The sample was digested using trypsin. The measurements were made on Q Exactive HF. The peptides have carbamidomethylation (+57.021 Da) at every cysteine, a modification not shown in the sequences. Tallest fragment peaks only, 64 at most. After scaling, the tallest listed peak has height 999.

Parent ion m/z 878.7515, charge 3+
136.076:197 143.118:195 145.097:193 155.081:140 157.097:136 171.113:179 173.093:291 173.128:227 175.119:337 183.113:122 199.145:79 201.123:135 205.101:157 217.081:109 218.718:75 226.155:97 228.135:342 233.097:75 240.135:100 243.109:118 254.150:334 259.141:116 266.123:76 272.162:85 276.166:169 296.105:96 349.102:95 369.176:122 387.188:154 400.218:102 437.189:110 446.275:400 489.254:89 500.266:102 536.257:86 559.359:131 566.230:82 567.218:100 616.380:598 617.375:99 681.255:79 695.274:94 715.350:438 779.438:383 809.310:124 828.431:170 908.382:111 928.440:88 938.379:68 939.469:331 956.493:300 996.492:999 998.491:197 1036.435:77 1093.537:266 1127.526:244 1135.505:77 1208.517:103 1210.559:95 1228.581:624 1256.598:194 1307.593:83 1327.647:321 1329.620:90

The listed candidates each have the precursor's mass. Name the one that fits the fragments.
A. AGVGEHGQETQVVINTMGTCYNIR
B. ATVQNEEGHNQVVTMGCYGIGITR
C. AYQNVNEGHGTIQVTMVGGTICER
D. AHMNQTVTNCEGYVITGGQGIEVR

ATVQNEEGHNQVVTMGCYGIGITR, labeled B.

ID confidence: 0.99
Peak labels: 175.119 y1 | 276.166 y2 | 446.275 y4 | 559.359 y5 | 616.380 y6 | 779.438 y7 | 939.469 y8 | 996.492 y9 | 1127.526 y10 | 1228.581 y11 | 1327.647 y12 | 173.093 b2 | 272.162 b3 | 400.218 b4 | 1208.517 b11 | 1307.593 b12 | 259.141 y2-NH3 | 1210.559 y11-H2O | 155.081 b2-H2O | 254.150 b3-H2O | 145.097 a2 | 173.128 internal TV-CO | 183.113 internal TV-H2O | 199.145 internal VV | 201.123 internal TV | 205.101 internal TM-CO | 228.135 internal VQ | 233.097 internal TM | 243.109 internal QN | 349.102 internal MGC | 437.189 internal GHNQ | 136.076 immonium Y
Likely co-fragmented peptide: AVSEIYHQLPEQWR (2+), giving 171.113 b2 | 387.188 b4 | 489.254 y3 | 715.350 y5 | 828.431 y6 | 956.493 y7